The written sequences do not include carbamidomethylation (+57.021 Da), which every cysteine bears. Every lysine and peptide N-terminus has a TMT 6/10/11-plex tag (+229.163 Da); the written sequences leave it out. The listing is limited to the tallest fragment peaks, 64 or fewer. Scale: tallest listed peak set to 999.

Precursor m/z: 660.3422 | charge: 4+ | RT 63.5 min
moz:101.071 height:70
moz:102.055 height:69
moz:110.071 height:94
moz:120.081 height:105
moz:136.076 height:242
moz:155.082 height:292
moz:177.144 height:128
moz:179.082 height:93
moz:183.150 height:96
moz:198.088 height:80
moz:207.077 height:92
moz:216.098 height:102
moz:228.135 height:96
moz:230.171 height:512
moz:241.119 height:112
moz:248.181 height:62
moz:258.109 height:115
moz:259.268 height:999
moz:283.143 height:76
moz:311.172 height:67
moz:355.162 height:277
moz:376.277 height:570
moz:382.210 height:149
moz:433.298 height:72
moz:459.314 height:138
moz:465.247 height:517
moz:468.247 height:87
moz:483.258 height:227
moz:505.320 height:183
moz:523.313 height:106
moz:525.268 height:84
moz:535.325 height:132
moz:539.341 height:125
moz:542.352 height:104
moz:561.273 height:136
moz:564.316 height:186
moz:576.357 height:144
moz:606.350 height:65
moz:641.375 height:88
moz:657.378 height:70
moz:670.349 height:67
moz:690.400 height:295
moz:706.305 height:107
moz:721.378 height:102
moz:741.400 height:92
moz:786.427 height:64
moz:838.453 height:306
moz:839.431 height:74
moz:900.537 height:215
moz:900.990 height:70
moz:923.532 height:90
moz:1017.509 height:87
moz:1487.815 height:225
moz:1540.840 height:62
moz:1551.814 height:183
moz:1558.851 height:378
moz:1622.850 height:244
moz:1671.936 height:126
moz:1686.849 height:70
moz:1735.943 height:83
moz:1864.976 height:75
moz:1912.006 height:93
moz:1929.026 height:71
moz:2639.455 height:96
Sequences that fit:
1) N(deam)DTTDVAGKYFEPSDYK | likely
Observed mass: 2637.340 Da
Interpreted peaks:
moz:101.071 height:70 ion:?
moz:102.055 height:69 ion:E immonium
moz:110.071 height:94 ion:?
moz:120.081 height:105 ion:F immonium
moz:136.076 height:242 ion:Y immonium
moz:155.082 height:292 ion:?
moz:177.144 height:128 ion:?
moz:179.082 height:93 ion:?
moz:183.150 height:96 ion:?
moz:198.088 height:80 ion:?
moz:207.077 height:92 ion:?
moz:216.098 height:102 ion:?
moz:228.135 height:96 ion:?
moz:230.171 height:512 ion:intact tag
moz:241.119 height:112 ion:?
moz:248.181 height:62 ion:?
moz:258.109 height:115 ion:?
moz:259.268 height:999 ion:?
moz:283.143 height:76 ion:?
moz:311.172 height:67 ion:?
moz:355.162 height:277 ion:?
moz:376.277 height:570 ion:y1
moz:382.210 height:149 ion:?
moz:433.298 height:72 ion:?
moz:459.314 height:138 ion:?
moz:465.247 height:517 ion:?
moz:468.247 height:87 ion:?
moz:483.258 height:227 ion:?
moz:505.320 height:183 ion:?
moz:523.313 height:106 ion:?
moz:525.268 height:84 ion:?
moz:535.325 height:132 ion:?
moz:539.341 height:125 ion:y2
moz:542.352 height:104 ion:?
moz:561.273 height:136 ion:b3
moz:564.316 height:186 ion:?
moz:576.357 height:144 ion:?
moz:606.350 height:65 ion:?
moz:641.375 height:88 ion:?
moz:657.378 height:70 ion:?
moz:670.349 height:67 ion:?
moz:690.400 height:295 ion:?
moz:706.305 height:107 ion:?
moz:721.378 height:102 ion:?
moz:741.400 height:92 ion:y4
moz:786.427 height:64 ion:?
moz:838.453 height:306 ion:y5
moz:839.431 height:74 ion:?
moz:900.537 height:215 ion:?
moz:900.990 height:70 ion:?
moz:923.532 height:90 ion:?
moz:1017.509 height:87 ion:?
moz:1487.815 height:225 ion:?
moz:1540.840 height:62 ion:?
moz:1551.814 height:183 ion:?
moz:1558.851 height:378 ion:?
moz:1622.850 height:244 ion:?
moz:1671.936 height:126 ion:?
moz:1686.849 height:70 ion:?
moz:1735.943 height:83 ion:?
moz:1864.976 height:75 ion:?
moz:1912.006 height:93 ion:?
moz:1929.026 height:71 ion:?
moz:2639.455 height:96 ion:?

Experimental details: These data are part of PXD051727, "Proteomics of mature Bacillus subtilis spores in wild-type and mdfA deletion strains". The material is from Bacillus subtilis PY79. Recorded for this sample: strain: PY79; material: mature spores; extract: high pH reversed-phase peptide fraction; fraction: 2. Protein digestion was performed with trypsin. Source instrument: Orbitrap Fusion.